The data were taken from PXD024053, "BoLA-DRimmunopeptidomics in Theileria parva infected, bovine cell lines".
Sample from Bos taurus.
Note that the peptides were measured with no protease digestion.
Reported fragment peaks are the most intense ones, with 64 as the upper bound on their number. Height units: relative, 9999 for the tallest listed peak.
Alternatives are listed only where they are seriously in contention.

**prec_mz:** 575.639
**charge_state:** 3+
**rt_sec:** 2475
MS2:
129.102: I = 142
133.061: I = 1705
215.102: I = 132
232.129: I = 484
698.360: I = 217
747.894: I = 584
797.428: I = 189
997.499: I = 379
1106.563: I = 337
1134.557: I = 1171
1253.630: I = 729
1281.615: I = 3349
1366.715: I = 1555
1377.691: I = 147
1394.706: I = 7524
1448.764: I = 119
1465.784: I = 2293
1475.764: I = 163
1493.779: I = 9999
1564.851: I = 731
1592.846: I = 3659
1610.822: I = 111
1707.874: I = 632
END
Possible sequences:
1. PKYREWHHFLVVN	98%
Monoisotopic mass: 1723.8947 Da; Matched intensity: 95%; Cleavages seen: 6 of 12; Order taken from the database: P1-H7
Assignments:
ion	m/z
y1	133.061
y2-NH3	215.102
y2	232.129
b7	997.499
a8	1106.563
b8	1134.557
a9	1253.630
b9	1281.615
a10	1366.715
b10-NH3	1377.691
b10	1394.706
a11	1465.784
b11-H2O	1475.764
b11	1493.779
a12	1564.851
b12	1592.846
y12-NH3	1610.822